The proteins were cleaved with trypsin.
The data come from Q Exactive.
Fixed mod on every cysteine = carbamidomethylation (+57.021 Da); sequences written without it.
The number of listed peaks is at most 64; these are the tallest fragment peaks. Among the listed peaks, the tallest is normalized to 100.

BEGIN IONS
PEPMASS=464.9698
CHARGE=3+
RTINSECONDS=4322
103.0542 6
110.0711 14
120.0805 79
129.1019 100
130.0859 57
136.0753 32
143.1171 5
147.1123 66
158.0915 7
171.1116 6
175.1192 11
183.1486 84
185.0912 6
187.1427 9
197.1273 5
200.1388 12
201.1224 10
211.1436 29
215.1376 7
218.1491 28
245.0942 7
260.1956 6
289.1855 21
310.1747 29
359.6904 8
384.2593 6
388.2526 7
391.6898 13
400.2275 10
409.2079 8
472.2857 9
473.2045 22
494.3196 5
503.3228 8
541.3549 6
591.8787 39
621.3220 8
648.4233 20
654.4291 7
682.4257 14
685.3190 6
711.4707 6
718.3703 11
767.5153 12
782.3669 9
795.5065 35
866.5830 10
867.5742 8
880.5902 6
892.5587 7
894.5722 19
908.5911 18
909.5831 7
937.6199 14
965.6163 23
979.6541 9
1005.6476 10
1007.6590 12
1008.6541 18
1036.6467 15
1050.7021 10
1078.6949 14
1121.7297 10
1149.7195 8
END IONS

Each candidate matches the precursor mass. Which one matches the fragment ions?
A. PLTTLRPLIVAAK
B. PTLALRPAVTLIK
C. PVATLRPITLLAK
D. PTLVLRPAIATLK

Candidate A.

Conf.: 99%
Assignments: y1 147.1123; y2 218.1491; y3 289.1855; y4 388.2526; y7 711.4707; y8 867.5742; y10^2 541.3549; y11^2 591.8787; y12^2 648.4233; b2 211.1436; b6 682.4257; b8 892.5587; b9 1005.6476; b9^2 503.3228; y1-H2O 129.1019; y1-NH3 130.0859; y2-H2O 200.1388; y2-NH3 201.1224; b9-H2O^2 494.3196; a2 183.1486; a6 654.4291; internal-TTLR 472.2857